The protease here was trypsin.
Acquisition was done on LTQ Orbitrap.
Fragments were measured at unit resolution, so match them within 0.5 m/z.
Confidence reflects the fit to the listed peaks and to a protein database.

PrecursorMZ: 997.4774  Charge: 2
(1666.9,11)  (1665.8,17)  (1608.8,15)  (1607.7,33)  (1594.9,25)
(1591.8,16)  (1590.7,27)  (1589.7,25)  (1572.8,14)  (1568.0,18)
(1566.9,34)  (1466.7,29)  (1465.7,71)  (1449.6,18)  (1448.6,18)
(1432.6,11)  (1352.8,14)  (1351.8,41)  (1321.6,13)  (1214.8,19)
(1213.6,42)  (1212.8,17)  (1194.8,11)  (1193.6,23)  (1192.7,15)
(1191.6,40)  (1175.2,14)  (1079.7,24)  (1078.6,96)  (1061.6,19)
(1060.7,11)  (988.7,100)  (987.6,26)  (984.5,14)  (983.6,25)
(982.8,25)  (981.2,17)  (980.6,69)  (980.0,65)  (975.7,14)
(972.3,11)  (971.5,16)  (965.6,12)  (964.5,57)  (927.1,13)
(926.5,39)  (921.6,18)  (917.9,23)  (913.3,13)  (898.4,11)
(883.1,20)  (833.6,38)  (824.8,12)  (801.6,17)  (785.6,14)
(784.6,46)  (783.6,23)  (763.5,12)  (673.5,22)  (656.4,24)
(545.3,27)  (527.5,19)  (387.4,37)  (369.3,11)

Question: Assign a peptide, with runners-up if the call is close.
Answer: AASVAENC[+57.0215]INYQQGTPHK[+6.0201], 99%

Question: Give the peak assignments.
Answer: y3-H2O = 369.3, y3 = 387.4, y5 = 545.3, y6-NH3 = 656.4, y6 = 673.5, y7 = 801.6, y14^2 = 833.6, y15^2 = 883.1, b9-H2O = 898.4, b17^2 = 921.6, y16^2 = 926.5, y8 = 964.5, y8 isotope = 965.6, p-H2O^2 = 988.7, y9-NH3 = 1061.6, y9 = 1078.6, y9 isotope = 1079.7, y10 = 1191.6, y10 isotope = 1192.7, b11 = 1193.6, b11 isotope = 1194.8, b12 = 1321.6, y11 = 1351.8, y11 isotope = 1352.8, b13-NH3 = 1432.6, y12-NH3 = 1448.6, b13 = 1449.6, y12 = 1465.7, y12 isotope = 1466.7, b15-H2O = 1589.7, b15-NH3 = 1590.7, b15-NH3 isotope = 1591.8, y13 = 1594.9, b15 = 1607.7, b15 isotope = 1608.8, y14 = 1665.8, y14 isotope = 1666.9

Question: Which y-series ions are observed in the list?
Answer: y3, y5, y6, y7, y8, y9, y10, y11, y12, y13, y14, y15 and y16.

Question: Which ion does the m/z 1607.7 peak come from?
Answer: Peak m/z 1607.7 -> b15: the first 15 residues (AASVAENCINYQQGT), charge 1+.